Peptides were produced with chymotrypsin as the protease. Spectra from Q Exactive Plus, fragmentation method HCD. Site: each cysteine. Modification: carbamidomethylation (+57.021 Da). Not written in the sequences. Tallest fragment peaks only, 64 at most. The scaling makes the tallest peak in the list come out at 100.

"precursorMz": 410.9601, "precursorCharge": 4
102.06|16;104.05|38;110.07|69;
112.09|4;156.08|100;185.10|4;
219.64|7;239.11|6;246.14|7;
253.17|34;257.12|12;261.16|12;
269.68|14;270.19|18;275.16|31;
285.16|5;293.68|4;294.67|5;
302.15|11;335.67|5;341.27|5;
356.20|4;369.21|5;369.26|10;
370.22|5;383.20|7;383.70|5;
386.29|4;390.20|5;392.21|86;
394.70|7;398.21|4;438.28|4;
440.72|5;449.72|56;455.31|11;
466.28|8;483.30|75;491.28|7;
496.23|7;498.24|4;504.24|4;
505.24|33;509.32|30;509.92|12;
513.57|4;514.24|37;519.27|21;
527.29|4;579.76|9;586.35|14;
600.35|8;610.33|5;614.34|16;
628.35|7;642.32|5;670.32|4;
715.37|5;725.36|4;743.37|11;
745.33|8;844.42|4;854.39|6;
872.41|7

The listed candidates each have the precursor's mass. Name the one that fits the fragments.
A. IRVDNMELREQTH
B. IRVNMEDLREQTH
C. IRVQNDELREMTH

The answer is IRVNMEDLREQTH, option B. Compare the matched b and y ions: 9 for A, 13 for B and 6 for C.

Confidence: 0.99
Annotated peaks: 102.06 imm E, 104.05 imm M, 110.07 imm H, 112.09 imm R-NH3, 156.08 y1, 239.11 y2-H2O, 253.17 b2-NH3, 257.12 y2, 270.19 b2, 335.67 y5²⁺, 341.27 a3, 369.26 b3, 383.20 y6-H2O²⁺, 383.70 y6-NH3²⁺, 392.21 y6²⁺, 440.72 y7-H2O²⁺, 449.72 y7²⁺, 455.31 a4, 466.28 b4-NH3, 483.30 b4, 505.24 y8-H2O²⁺, 509.92 y12³⁺, 514.24 y8²⁺, 527.29 internal-LREQ, 579.76 y9²⁺, 586.35 a5, 614.34 b5, 670.32 y5